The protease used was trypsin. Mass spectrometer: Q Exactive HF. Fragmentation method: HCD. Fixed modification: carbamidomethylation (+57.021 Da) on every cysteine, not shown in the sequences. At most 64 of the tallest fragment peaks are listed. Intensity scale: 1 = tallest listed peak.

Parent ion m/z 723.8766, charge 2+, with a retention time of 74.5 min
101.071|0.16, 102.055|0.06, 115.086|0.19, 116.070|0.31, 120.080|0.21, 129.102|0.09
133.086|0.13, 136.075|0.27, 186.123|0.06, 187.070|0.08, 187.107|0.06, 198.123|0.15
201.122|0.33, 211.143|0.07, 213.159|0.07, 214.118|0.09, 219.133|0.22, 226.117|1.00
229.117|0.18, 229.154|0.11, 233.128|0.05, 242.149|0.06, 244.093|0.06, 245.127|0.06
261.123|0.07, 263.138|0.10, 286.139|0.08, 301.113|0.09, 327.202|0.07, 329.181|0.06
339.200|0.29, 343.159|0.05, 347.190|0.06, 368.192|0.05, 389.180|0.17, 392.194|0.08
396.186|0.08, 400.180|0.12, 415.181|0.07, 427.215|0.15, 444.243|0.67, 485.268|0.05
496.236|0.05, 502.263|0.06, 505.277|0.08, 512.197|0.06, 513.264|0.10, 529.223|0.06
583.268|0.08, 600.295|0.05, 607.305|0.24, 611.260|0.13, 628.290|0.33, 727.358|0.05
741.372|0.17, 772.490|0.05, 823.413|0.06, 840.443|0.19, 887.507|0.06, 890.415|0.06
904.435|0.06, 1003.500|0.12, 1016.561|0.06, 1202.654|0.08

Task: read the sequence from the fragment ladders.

The neutral mass calculated from the precursor m/z 723.8766 and charge 2+ is 1445.739 Da.

Here is the y series, read from the C-terminus and starting from water plus a proton (19.018):
y2 219.133: +200.115 = a gap that fits L/I + S, or T + V (order open)
y3 347.190: +128.057 = Q
y4 444.243: +97.053 = P
y5 607.305: +163.062 = Y
Step from the last y ion to MH+: 839.44 = residues left unassigned

b series, N-terminal end first, starting from the mass of a proton (1.007):
b2 229.117: +228.110 = a gap that fits D + L/I, or E + V, or M + P (order open)
b3 286.139: +57.022 = G
b4 415.181: +129.042 = E
b5 529.223: +114.042 = N
b6 628.290: +99.067 = V
b7 741.372: +113.082 = L/I
b8 840.443: +99.071 = V
b9 1003.500: +163.057 = Y

Sequence with mass gaps: [228.110]GENVLVYPQ[200.115]. Any L could be I.

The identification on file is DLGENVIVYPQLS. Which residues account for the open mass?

228.110 = DL (calculated 228.111)
200.115 = LS (calculated 200.116)
The peptide's calculated mass is 1445.740 Da.

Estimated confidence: 99%
Labelled peaks:
| m/z | ion |
|---|---|
| 219.133 | y2 |
| 347.190 | y3 |
| 444.243 | y4 |
| 607.305 | y5 |
| 229.117 | b2 |
| 286.139 | b3 |
| 415.181 | b4 |
| 529.223 | b5 |
| 628.290 | b6 |
| 741.372 | b7 |
| 840.443 | b8 |
| 1003.500 | b9 |
| 329.181 | y3-H2O |
| 427.215 | y4-NH3 |
| 512.197 | b5-NH3 |
| 611.260 | b6-NH3 |
| 823.413 | b8-NH3 |
| 201.122 | a2 |
| 600.295 | a6 |
| 186.123 | internal NV-CO |
| 187.070 | internal GE |
| 198.123 | internal PQ-CO |
| 213.159 | internal VI |
| 214.118 | internal NV |
| 226.117 | internal PQ |
| 233.128 | internal YP-CO |
| 242.149 | internal QL |
| 244.093 | internal EN |
| 261.123 | internal YP |
| 263.138 | internal VY |
| 301.113 | internal GEN |
| 327.202 | internal NVI |
| 339.200 | internal PQL |
| 343.159 | internal ENV |
| 389.180 | internal YPQ |
| 400.180 | internal GENV |
| 502.263 | internal YPQL |
| 101.071 | immonium Q |
| 102.055 | immonium E |
| 136.075 | immonium Y |